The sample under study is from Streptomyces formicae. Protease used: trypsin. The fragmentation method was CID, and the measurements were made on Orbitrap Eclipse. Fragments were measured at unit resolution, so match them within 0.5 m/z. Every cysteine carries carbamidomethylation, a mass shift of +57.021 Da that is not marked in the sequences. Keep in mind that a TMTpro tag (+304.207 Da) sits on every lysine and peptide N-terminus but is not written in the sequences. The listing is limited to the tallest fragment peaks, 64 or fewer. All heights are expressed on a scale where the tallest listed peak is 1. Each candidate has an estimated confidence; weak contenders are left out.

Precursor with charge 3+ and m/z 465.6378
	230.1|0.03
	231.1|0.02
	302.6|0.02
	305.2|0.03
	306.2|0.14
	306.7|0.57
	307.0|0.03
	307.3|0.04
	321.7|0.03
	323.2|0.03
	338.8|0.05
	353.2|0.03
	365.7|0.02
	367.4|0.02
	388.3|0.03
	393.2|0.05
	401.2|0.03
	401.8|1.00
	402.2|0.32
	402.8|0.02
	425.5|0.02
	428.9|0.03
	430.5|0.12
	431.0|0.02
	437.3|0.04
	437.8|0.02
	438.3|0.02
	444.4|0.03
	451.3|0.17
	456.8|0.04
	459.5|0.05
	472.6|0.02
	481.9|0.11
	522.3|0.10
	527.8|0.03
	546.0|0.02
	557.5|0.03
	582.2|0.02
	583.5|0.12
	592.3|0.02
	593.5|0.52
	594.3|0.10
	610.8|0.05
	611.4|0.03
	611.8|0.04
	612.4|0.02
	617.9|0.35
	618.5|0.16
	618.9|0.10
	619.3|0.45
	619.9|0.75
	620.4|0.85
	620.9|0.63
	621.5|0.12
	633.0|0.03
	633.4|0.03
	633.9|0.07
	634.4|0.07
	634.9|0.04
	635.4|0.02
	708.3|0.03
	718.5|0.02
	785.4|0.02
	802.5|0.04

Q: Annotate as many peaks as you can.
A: 451.3 y1 +K | 522.3 y2 +A | 593.5 y3 +A | 708.3 y4 +D | 802.5 b4 | 401.8 b4++ | 437.3 b5++ +A | 594.3 y3 13C

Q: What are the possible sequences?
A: RLIDAAK
Assignment confidence: 0.99

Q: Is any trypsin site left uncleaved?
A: 1, namely after R1.